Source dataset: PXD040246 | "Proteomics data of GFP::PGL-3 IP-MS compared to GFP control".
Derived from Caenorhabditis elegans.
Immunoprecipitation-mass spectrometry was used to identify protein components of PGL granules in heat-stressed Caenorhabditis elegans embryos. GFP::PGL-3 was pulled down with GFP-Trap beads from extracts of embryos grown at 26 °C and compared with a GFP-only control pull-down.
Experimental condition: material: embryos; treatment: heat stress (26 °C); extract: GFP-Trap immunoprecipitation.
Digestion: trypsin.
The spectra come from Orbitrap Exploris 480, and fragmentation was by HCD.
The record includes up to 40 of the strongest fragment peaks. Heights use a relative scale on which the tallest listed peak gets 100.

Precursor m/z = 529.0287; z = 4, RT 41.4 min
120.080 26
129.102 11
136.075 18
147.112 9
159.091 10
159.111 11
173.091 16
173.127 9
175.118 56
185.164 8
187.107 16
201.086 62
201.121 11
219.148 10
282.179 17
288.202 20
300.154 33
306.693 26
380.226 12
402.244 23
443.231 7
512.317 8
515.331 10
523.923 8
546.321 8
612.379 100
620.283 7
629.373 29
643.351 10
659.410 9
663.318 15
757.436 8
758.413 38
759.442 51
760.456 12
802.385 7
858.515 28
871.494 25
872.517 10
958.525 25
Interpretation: KHEDPNLLYNETLQSIAK
Estimated confidence: 60%
Neutral mass: 2112.086 Da
Peak labels: y1-18 at 129.102, imm Y at 136.075, y1 at 147.112, y2-17 at 201.121, y5 at 546.321, y6 at 659.410, y7 at 760.456, y8-18 at 871.494